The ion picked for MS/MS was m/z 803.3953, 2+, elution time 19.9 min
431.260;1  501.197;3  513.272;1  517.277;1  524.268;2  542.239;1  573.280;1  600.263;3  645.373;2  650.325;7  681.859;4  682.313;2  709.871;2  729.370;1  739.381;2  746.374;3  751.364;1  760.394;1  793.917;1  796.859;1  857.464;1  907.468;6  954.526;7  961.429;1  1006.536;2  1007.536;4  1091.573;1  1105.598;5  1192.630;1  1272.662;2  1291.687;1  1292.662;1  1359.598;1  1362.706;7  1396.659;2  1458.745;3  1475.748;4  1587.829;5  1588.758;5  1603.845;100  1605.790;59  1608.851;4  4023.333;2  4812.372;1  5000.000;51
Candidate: NEAGEVVFDKNGQAK
Match probability: 90%
Mods: none
Calculated mass: 1604.7794 Da
Error: -2.1 ppm
Explained intensity: 31%
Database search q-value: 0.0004
Ion assignments: 1605.790 [precursor], 1362.706 [y13], 907.468 [y8], 1105.598 [y10], 681.859 [y13²⁺], 501.197 [b5], 600.263 [b6], 746.374 [y14²⁺], 1006.536 [y9], 645.373 [y6], 682.313 [b7-NH3], 760.394 [y7], 1291.687 [y12], 517.277 [y5], 961.429 [b9]

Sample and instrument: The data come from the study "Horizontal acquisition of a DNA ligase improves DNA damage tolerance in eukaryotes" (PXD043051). Taxonomy: Adineta vaga. Sample details: material: whole animal soluble protein extract. Proteolysis was carried out with trypsin. Instrument | timsTOF Pro.